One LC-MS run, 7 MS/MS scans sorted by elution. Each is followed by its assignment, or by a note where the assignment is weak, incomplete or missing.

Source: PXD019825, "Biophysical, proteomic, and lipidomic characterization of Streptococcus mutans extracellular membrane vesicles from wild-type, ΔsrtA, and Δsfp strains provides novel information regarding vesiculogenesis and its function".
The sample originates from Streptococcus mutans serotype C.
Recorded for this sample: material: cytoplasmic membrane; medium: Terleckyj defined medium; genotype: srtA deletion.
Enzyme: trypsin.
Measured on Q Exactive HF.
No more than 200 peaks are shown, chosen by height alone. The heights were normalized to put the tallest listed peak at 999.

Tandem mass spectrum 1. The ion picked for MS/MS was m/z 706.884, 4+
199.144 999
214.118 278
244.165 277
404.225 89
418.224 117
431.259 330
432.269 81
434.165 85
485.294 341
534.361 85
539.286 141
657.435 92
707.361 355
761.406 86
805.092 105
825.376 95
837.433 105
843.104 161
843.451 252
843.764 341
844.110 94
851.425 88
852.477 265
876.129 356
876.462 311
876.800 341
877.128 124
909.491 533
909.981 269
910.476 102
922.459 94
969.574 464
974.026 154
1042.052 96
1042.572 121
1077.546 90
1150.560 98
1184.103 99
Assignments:
ion	m/z
y4	431.259
y15²⁺	852.477
y16²⁺	909.491
y18²⁺	1042.052
y21³⁺	761.406
y22³⁺	805.092
y23³⁺	843.104
y24³⁺	876.129
b2	199.144
y8-H2O	843.451
b18-NH3²⁺	974.026
int VN	214.118
y24³⁺ iso1	876.462
y24³⁺ iso2	876.800
y24³⁺ iso3	877.128
Likeliest peptide: VVVNMGAAHKNQ[+0.9840]AYRPLLLTTDNGIK
Estimated probability: 0.40
Competing matches: VVVNMGAAHKN[+0.9840]QAYRPLLLTTDNGIK - 0.35; VVVNMGAAHKNQAYRPLLLTTDN[+0.9840]GIK - 0.05
Same sequence; the site is what is uncertain.

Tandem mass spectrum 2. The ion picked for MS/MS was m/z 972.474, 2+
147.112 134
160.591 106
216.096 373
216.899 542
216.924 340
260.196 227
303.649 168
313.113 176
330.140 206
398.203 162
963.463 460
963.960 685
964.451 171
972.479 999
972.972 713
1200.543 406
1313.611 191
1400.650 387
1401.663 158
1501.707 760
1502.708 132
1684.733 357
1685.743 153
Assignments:
ion	m/z
y1	147.112
y2	260.196
y11	1200.543
y12	1313.611
y13	1400.650
y14	1501.707
b2	216.096
b3	330.140
b16	1684.733
b3-NH3	313.113
precursor-H2O²⁺	963.463
precursor-NH3²⁺	963.960
y13 iso1	1401.663
y14 iso1	1502.708
b16 iso1	1685.743
Likeliest peptide: QSNITSLTSMGEAVNELK and a sodium ion in place of a proton (+21.982 Da), position not fixed by the fragments
Estimated probability: 0.40

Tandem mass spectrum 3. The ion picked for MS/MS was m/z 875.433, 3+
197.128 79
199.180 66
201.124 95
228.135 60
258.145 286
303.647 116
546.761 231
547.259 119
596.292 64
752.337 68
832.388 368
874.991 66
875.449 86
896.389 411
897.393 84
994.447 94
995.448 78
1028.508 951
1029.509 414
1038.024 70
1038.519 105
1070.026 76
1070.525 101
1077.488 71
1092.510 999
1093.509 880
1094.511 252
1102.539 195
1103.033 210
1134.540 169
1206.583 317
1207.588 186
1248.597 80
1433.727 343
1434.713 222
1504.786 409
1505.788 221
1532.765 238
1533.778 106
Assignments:
ion	m/z
y7	752.337
y9	896.389
y11	1092.510
y11²⁺	546.761
y12²⁺	596.292
y13	1248.597
y22²⁺	1070.026
y23²⁺	1134.540
b3	258.145
b10	994.447
b12	1206.583
b15	1433.727
y9-CH4SO	832.388
y11-CH4SO	1028.508
y22-CH4SO²⁺	1038.024
int VP	197.128
int NI	228.135
y11²⁺ iso1	547.259
y9 iso1	897.393
b10 iso1	995.448
y11-CH4SO iso1	1029.509
y22-CH4SO²⁺ iso1	1038.519
y22²⁺ iso1	1070.525
y11 iso1	1093.509
y11 iso2	1094.511
b12 iso1	1207.588
Likeliest peptide: SGLVESGDNIVIVAGVPVGSGGTNTM[+15.9949]R with a sodium ion in place of a proton (+21.982 Da) (unlocalised)
Estimated probability: 0.40

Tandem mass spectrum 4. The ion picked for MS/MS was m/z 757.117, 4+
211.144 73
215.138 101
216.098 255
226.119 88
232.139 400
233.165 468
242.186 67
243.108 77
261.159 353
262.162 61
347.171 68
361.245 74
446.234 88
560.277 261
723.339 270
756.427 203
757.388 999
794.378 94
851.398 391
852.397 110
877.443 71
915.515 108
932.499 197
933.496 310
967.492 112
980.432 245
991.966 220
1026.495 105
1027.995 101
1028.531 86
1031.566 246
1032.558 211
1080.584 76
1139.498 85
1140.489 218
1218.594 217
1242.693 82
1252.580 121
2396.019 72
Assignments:
ion	m/z
y2	232.139
y3	347.171
y4	446.234
y5	560.277
y6	723.339
y7	794.378
y8	851.398
y9	980.432
b2	242.186
b8	915.515
y8 iso1	852.397
Likeliest peptide: LKPFPQGFLWGGATAANQC[+57.0215]EGAYNVDGR with an M+1 precursor
Estimated probability: 0.85

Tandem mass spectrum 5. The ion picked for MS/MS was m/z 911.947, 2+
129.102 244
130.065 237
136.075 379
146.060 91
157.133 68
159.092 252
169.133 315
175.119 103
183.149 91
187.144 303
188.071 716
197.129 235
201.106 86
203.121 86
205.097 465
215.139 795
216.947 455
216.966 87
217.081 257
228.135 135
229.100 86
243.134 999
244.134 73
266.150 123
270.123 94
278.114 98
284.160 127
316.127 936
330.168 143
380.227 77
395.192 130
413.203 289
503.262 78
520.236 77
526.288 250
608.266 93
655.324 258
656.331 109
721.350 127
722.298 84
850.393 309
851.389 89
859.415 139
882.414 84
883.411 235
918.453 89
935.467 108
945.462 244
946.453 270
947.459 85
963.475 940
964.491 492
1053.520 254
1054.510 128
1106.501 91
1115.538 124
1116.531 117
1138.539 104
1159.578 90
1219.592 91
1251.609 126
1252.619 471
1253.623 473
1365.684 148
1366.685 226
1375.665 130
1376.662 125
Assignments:
ion	m/z
y1	205.097
y7	859.415
b2	243.134
b4	520.236
b6	722.298
b7	850.393
b8	963.475
b12	1375.665
y2-H2O	316.127
b8-H2O	945.462
b8-NH3	946.453
a2	215.139
int PV-CO	169.133
int PV	197.129
int SE	217.081
int PVS-H2O	266.150
int YN	278.114
int PVS	284.160
int PVSE	413.203
int PVSEL	526.288
int PVSELE	655.324
imm(Y)	136.075
imm(W)	159.092
int PVSELE iso1	656.331
b7 iso1	851.389
b8-NH3 iso1	947.459
b12 iso1	1376.662
Likeliest peptide: IEYNSDKIPVSELEW with an M+1 precursor
Estimated probability: 0.99

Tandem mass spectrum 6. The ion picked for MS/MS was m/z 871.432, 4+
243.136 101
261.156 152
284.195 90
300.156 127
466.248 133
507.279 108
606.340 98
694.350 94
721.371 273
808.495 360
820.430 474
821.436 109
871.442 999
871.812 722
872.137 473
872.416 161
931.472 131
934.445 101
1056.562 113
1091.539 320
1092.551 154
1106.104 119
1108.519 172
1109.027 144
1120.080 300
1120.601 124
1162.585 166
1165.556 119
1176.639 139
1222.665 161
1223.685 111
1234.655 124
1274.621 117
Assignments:
ion	m/z
y5	507.279
y6	606.340
y7	721.371
y8	820.430
y11	1091.539
y12	1162.585
b8	931.472
b8²⁺	466.248
y13-NH3	1274.621
y8 iso1	821.436
y11 iso1	1092.551
Likeliest peptide: EFKNIEGLEVGQEITVEQFEAGDVVDVTGTTK with an M+1 precursor
Estimated probability: 0.30
Competing matches: EFKNIEGLEVGQ[+0.9840]EITVEQFEAGDVVDVTGTTK - 0.10; EFKNIEGLEVGQEITVEQ[+0.9840]FEAGDVVDVTGTTK - 0.10; EFKN[+0.9840]IEGLEVGQEITVEQFEAGDVVDVTGTTK - 0.05
Either deamidation, or the instrument picked a heavier isotope.

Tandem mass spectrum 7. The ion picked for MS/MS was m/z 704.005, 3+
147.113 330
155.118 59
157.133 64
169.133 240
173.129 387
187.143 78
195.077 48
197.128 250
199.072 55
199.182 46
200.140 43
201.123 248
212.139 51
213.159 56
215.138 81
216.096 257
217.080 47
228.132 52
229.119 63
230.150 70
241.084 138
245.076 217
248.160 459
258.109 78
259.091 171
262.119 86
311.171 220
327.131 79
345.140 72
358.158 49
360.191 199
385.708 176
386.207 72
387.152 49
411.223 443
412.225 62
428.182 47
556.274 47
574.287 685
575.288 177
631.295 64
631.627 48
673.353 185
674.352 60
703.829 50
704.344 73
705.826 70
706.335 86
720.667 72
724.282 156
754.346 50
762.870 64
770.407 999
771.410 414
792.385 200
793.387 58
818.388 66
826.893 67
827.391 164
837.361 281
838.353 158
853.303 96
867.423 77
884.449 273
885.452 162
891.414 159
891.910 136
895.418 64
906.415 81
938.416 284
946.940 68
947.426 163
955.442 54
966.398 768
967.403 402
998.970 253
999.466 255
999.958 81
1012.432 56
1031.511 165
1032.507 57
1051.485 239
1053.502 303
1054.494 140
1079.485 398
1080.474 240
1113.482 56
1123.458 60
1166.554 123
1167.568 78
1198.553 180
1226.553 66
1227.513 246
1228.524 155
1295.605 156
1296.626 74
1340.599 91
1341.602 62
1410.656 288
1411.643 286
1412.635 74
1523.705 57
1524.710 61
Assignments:
ion	m/z
y1	147.113
y2	248.160
y3	411.223
y4	574.287
y5	673.353
y6	770.407
y6²⁺	385.708
y7	884.449
y8	1031.511
y11	1410.656
y11²⁺	705.826
y13²⁺	826.893
y14²⁺	891.414
y15²⁺	955.442
b2	201.123
b8	966.398
b9	1079.485
b10	1226.553
b11	1340.599
y2-H2O	230.150
y4-H2O	556.274
y7-NH3	867.423
b3-H2O	311.171
a2	173.129
a9	1051.485
a10	1198.553
int PV-CO	169.133
int PV	197.128
int SQ	216.096
int ID	229.119
int EE-H2O	241.084
int QE	258.109
int EE	259.091
int FN	262.119
int YY	327.131
int SQE	345.140
int EID	358.158
int PVY	360.191
int QEE	387.152
int YYT	428.182
y6²⁺ iso1	386.207
y3 iso1	412.225
y4 iso1	575.288
y5 iso1	674.352
y6 iso1	771.410
y7 iso1	885.452
y14²⁺ iso1	891.910
b8 iso1	967.403
y8 iso1	1032.507
b11 iso1	1341.602
Likeliest peptide: LSQEEIDEIFNPVYYTK with a sodium ion in place of a proton (+21.982 Da); the site is not settled
Estimated probability: 0.90